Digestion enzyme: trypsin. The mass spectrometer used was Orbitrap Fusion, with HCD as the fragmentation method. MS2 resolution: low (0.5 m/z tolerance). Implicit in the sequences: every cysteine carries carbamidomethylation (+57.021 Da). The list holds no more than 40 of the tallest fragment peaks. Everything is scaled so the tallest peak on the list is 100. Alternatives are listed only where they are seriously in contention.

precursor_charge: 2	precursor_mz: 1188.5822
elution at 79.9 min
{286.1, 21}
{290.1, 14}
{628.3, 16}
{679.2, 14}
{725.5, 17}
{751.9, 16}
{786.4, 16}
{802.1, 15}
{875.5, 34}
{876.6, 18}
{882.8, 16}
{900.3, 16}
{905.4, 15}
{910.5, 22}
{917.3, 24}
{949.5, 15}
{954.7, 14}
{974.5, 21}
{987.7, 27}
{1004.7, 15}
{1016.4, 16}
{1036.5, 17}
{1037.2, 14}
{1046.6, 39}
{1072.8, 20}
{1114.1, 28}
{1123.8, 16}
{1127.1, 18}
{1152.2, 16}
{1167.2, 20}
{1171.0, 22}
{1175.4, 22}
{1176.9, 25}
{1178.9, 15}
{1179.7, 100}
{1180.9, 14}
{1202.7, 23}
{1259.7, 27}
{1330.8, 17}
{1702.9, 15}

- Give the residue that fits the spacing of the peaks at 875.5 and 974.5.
  Gap: 99.0 | Match: valine (V) | Residue mass: 99.1

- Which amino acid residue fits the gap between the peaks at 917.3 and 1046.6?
  The distance between the peaks is 129.3, which fits the residue mass of glutamate (E), 129.0.

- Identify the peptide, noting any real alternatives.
  ECLASLKDEAGEVVGAACLIDR
Certainty: 0.99

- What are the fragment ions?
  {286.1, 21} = ?
{290.1, 14} = b2 or y2
{628.3, 16} = ?
{679.2, 14} = ?
{725.5, 17} = ?
{751.9, 16} = ?
{786.4, 16} = ?
{802.1, 15} = ?
{875.5, 34} = y8
{876.6, 18} = y8 isotope
{882.8, 16} = ?
{900.3, 16} = b8-NH3
{905.4, 15} = ?
{910.5, 22} = ?
{917.3, 24} = b8
{949.5, 15} = ?
{954.7, 14} = ?
{974.5, 21} = y9
{987.7, 27} = y19 2+ or b19 2+
{1004.7, 15} = ?
{1016.4, 16} = ?
{1036.5, 17} = ?
{1037.2, 14} = ?
{1046.6, 39} = b9
{1072.8, 20} = ?
{1114.1, 28} = ?
{1123.8, 16} = ?
{1127.1, 18} = ?
{1152.2, 16} = ?
{1167.2, 20} = ?
{1171.0, 22} = ?
{1175.4, 22} = ?
{1176.9, 25} = ?
{1178.9, 15} = ?
{1179.7, 100} = prec-H2O 2+
{1180.9, 14} = ?
{1202.7, 23} = y11
{1259.7, 27} = y12
{1330.8, 17} = y13
{1702.9, 15} = y16

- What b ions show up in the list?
  b8 and b9.